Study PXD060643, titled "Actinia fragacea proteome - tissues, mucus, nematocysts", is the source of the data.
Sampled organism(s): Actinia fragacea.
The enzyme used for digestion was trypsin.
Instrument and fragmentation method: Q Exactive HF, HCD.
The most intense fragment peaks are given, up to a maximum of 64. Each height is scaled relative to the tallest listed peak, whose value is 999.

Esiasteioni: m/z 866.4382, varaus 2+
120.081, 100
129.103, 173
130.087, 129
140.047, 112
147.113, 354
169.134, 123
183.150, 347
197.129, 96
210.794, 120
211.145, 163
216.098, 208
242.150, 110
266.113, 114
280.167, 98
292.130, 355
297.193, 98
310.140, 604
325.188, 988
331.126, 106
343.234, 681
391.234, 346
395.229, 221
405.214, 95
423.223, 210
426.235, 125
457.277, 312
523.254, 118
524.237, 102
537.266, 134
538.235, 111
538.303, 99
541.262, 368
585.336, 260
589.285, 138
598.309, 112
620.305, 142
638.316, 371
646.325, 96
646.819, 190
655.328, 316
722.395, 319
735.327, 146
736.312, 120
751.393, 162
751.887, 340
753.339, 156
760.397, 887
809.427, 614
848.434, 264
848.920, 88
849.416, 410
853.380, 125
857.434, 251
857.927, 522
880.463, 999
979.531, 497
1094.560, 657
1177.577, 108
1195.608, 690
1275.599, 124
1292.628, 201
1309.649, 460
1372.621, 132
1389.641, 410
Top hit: (pyro)-QTPLNTDVASHQNPVK (confidence 0.99)
PTMs: cyclisation to pyroglutamate on the N-terminus
Formula: C74H118N22O26
Calculated mass: 1730.8588 Da
Protein: Nesprin-1-like (LOC116308019, A0A6P8J3K3)
Observed mass: 1730.862 Da
Labelled peaks:
129.10: y1-H2O+
130.09: y1-NH3+
147.11: y1+
169.13: PV-CO internal
183.15: PL-CO internal
197.13: PV internal
211.15: PL internal
216.10: NT internal
292.13: b3-H2O+
310.14: b3+
325.19: PLN internal
331.13: NTD internal
343.23: y3+
395.23: a4+
405.21: b4-H2O+
423.22: b4+
426.24: TPLN internal
457.28: y4+
537.27: b5+
541.26: PLNTD internal
585.34: y5+
598.31: y11++
620.31: b6-H2O+
638.32: b6+
646.33: y12-H2O++
646.82: y12-NH3++
655.33: y12++
722.40: y6+
735.33: b7-H2O+
736.31: b7-NH3+
751.39: y14-H2O++
751.89: y14-NH3++
753.34: b7+
760.40: y14++
809.43: y7+
857.43: parent-H2O++
857.93: parent-NH3++
880.46: y8+
979.53: y9+
1094.56: y10+
1195.61: y11+
1275.60: b12+
1292.63: y12-NH3+
1309.65: y12+
1372.62: b13-NH3+
1389.64: b13+